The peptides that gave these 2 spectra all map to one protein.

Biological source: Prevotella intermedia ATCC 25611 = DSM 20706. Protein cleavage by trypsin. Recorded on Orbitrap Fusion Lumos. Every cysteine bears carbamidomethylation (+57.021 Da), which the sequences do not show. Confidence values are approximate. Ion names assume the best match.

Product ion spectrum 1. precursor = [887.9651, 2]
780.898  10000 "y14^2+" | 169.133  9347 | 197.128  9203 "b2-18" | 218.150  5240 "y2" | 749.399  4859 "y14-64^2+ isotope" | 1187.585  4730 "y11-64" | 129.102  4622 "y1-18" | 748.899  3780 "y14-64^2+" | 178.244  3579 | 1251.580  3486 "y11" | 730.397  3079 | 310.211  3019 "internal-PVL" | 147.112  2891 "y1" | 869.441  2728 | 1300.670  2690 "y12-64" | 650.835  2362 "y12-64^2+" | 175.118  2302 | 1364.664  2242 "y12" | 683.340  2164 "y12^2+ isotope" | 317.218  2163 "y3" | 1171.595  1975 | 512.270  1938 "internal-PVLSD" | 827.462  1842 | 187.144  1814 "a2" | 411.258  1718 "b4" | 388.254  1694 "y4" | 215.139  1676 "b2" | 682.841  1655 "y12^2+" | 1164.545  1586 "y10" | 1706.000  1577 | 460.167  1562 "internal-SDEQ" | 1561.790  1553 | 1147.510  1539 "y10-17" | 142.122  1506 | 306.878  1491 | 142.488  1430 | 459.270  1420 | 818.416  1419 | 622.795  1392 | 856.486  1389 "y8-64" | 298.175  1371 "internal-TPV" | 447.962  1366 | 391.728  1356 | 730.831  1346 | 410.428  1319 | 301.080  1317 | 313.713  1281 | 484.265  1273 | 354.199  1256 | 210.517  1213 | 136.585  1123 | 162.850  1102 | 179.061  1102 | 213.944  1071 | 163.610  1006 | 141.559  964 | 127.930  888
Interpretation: LTPVLSDEQM(ox)KEAVAK
How sure: very strong, 99%

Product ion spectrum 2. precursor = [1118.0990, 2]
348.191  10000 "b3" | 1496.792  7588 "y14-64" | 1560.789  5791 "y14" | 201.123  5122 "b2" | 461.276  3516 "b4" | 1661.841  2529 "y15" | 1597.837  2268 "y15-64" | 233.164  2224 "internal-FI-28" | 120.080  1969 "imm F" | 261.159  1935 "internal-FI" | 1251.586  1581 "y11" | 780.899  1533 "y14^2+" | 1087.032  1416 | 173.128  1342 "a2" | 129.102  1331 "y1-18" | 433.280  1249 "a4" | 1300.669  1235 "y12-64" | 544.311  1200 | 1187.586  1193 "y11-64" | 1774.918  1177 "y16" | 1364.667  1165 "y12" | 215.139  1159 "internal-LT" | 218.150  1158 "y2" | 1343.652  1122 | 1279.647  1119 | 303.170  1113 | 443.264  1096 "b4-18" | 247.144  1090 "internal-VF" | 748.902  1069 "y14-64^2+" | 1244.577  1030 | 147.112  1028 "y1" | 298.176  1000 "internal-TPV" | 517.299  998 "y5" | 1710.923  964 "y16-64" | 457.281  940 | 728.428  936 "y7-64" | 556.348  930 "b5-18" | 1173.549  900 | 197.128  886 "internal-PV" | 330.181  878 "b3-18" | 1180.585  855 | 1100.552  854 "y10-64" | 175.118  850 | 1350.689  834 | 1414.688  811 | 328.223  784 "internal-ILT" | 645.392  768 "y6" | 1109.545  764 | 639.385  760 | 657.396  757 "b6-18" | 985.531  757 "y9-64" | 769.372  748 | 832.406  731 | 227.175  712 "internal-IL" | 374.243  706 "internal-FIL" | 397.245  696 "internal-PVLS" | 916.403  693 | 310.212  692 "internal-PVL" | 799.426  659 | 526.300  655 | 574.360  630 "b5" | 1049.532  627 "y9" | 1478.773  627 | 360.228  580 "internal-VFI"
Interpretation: TVFILTPVLSDEQM(ox)KEAVAK
How sure: very strong, 99%

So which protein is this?
Small ribosomal subunit protein bS6 (rpsF, A0A0H5BL28).

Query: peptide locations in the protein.
TVFILTPVLSDEQMKEAVAK (6-25), LTPVLSDEQMKEAVAK (10-25).

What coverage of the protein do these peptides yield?
Of 114 residues, they cover 20 (18%).